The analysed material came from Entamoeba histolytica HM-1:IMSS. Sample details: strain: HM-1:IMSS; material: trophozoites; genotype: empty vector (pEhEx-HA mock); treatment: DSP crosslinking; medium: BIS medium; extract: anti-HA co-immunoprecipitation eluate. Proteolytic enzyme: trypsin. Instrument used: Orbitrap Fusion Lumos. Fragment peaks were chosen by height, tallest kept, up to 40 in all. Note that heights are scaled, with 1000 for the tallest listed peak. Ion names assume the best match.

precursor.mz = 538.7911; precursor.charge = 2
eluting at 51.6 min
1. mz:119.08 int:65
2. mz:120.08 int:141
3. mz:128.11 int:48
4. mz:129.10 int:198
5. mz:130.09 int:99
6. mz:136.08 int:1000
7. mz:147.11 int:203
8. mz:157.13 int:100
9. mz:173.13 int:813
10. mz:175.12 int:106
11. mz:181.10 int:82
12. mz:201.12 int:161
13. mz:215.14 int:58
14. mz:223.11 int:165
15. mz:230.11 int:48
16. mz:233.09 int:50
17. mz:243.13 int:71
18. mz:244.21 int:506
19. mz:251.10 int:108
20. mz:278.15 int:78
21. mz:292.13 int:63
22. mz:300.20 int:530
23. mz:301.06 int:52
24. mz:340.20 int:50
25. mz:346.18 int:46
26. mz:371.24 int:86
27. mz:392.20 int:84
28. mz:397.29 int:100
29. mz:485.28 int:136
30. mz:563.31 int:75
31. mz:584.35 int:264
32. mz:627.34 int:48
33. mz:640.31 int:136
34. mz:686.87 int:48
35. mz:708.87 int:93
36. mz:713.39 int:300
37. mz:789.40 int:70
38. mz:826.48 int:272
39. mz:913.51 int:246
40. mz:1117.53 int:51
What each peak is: 136.08 = imm. Y | 173.13 = internal-SL-CO | 175.12 = y(1) | 201.12 = internal-SL | 215.14 = internal-LE-CO | 223.11 = a(2) | 233.09 = b(2)-H2O | 243.13 = internal-LE | 251.10 = b(2) | 346.18 = b(3)-H2O | 371.24 = y(3) | 485.28 = y(4) | 584.35 = y(5) | 713.39 = y(6) | 826.48 = y(7) | 913.51 = y(8)
Top hit: YSLEVNPVR
Conf.: confident
Next best: none close
Calculated monoisotopic mass: 1075.5662 Da
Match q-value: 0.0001
Neutral mass: 1075.568 Da
Order not fixed by the main ion series: P7-V8